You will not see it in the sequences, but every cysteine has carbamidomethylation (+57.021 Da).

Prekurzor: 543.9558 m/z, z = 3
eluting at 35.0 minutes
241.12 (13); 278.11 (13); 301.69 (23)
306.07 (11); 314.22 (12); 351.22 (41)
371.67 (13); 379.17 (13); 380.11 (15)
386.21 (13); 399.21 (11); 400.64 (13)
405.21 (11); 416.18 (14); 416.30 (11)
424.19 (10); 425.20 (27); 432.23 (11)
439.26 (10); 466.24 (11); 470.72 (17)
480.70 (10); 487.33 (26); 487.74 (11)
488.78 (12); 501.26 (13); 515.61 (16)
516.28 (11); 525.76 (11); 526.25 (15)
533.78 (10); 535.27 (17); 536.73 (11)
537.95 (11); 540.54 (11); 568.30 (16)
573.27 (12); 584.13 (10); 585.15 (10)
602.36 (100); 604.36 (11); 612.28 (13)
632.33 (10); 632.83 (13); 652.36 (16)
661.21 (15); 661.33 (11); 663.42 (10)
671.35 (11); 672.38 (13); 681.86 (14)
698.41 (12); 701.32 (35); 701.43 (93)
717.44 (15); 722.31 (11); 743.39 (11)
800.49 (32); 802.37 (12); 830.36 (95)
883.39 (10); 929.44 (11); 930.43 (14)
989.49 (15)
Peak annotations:
416.30 → y3+
487.33 → y4+
602.36 → y5+
301.69 → y5++
701.43 → y6+
351.22 → y6++
800.49 → y7+
701.32 → b6+
830.36 → b7+
929.44 → b8+
802.37 → a7+
537.95 → prec-H2O+++
Ranking:
1) HLSFTDEVVDAIKR 90%
Monoisotopic mass: 1628.8522 Da
Precursor mass error: -4.1 ppm

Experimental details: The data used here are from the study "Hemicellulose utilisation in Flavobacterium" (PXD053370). Species sampled: Flavobacterium sp. F52. Sample conditions: strain: DSM2064 (UW101); material: whole cells; medium: minimal A medium with glucose. The sample was digested using trypsin. Instrument: Orbitrap Fusion.